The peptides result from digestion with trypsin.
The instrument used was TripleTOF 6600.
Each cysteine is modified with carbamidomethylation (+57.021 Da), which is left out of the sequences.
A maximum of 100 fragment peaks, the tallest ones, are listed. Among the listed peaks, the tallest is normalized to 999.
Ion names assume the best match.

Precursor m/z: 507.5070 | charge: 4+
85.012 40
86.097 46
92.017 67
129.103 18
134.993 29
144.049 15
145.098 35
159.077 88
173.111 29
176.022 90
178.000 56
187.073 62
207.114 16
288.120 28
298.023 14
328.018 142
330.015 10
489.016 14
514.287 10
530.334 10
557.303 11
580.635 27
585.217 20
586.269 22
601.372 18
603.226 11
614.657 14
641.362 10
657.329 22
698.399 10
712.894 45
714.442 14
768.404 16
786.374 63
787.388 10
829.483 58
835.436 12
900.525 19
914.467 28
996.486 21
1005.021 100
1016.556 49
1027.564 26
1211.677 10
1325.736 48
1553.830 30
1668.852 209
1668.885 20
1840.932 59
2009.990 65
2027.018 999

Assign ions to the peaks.
86.097 (L/I immonium); 129.103 (y1-H2O); 159.077 (a2); 187.073 (b2); 288.120 (b3); 514.287 (y9++); 580.635 (y16+++); 585.217 (b6-H2O); 603.226 (b6); 657.329 (y6); 712.894 (y13++); 768.404 (y14-H2O++); 786.374 (y7); 914.467 (y8); 1027.564 (y9); 1211.677 (y11); 1325.736 (y12); 1553.830 (y14); 1668.852 (y15); 1840.932 (y17); 2027.018 (prec)

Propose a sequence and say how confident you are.
#1 DATADEVNALLKEASQHSK 0.95
#2 EASADEVNALLKEASQHSK 0.05
More than one sequence is compatible with the scan.

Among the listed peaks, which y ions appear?
y6, y7, y8, y9, y11, y12, y13, y14, y15, y16 and y17.

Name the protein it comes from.
Glyceraldehyde-3-phosphate dehydrogenase (gapA, A0A5E6MT32), residues 253 to 271.

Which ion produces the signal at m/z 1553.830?
What appears at m/z 1553.830 is y14, namely the last 14 residues (EVNALLKEASQHSK), charge 1+.

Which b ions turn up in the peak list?
b2, b3 and b6.